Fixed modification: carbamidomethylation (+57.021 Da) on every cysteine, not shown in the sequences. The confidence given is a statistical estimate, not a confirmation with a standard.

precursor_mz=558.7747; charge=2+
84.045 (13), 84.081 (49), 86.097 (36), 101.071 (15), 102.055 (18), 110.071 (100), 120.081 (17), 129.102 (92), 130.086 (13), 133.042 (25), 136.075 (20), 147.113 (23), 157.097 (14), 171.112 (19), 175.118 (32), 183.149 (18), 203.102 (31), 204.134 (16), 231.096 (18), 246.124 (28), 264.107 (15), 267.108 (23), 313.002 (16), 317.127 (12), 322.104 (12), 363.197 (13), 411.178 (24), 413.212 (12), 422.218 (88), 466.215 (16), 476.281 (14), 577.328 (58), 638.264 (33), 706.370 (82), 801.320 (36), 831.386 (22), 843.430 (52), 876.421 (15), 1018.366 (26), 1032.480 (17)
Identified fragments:
| m/z | ion |
|---|---|
| 175.118 | y1 |
| 363.197 | y3 |
| 476.281 | y4 |
| 577.328 | y5 |
| 706.370 | y6 |
| 843.430 | y7 |
| 422.218 | y7(2+) |
| 411.178 | b3 |
| 413.212 | y7-18(2+) |
| 246.124 | a2 |
| 203.102 | internal-ET-28 |
| 231.096 | internal-ET |
| 267.108 | internal-HE |
| 84.045 | imm(E-18) |
| 86.097 | imm(L/I) |
| 102.055 | imm(E) |
| 110.071 | imm(H) |
Leading candidate: SWHETLTSR
Probability correct: 99%
Modified residues: none
Chemical formula: C48H73N15O16
Theoretical neutral mass: 1115.5360 Da
Mass error: -1.0 ppm
Intensity explained: 54%
Probably co-isolated: VGCYGDMMGK (2+), giving y1 147.113, b2 157.097, y2 204.134, b3 317.127, y4 466.215, y6 638.264, y7 801.320

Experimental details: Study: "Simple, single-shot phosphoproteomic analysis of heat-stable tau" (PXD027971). The study covers Macaca mulatta and Rattus norvegicus. Recorded for this sample: material: dorsolateral prefrontal cortex; time: 7 years of age; age group: young; extract: heat-stable fraction, total lysate (unenriched). Peptides were generated by digestion with trypsin. What were the spectra measured on? Q Exactive.